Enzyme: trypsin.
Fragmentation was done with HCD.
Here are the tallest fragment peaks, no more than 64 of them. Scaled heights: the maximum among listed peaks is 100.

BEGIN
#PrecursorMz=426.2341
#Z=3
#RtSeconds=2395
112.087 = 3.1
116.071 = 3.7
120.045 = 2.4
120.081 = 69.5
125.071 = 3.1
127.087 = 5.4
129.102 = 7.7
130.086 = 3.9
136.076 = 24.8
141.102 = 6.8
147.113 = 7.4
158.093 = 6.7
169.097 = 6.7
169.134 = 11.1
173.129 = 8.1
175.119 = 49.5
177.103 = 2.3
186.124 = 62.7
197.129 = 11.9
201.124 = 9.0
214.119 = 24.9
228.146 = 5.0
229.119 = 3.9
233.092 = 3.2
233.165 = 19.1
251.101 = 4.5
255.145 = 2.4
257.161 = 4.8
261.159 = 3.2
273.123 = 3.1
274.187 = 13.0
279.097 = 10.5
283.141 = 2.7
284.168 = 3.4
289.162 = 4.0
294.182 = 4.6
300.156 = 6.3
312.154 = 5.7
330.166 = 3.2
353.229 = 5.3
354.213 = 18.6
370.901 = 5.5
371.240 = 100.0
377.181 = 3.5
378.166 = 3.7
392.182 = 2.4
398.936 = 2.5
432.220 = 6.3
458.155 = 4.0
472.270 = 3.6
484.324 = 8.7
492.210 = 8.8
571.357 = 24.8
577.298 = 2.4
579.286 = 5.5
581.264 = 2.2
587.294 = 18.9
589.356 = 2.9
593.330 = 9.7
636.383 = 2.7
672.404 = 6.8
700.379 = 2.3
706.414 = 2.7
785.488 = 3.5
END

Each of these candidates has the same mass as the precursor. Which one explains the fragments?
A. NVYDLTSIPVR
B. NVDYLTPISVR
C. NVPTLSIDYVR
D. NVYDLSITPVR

(A)

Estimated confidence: 99%
Peak annotations:
371.240,y3
186.124,y3 2+
175.119,y1
214.119,b2
136.076,imm(Y)
571.357,y5
354.213,y3-NH3
274.187,y2
197.129,int. PV
169.134,int. PV-CO
279.097,int. YD
201.124,int. SI
492.210,b4
484.324,y4
173.129,int. SI-CO
672.404,y6
158.093,y1-NH3
312.154,int. DLT-H2O
353.229,y3-H2O
257.161,y2-NH3
251.101,int. YD-CO
229.119,int. DL
378.166,int. VYD
377.181,b3
785.488,y7
330.166,int. DLT
112.087,imm(R-NH3)
392.182,int. YDL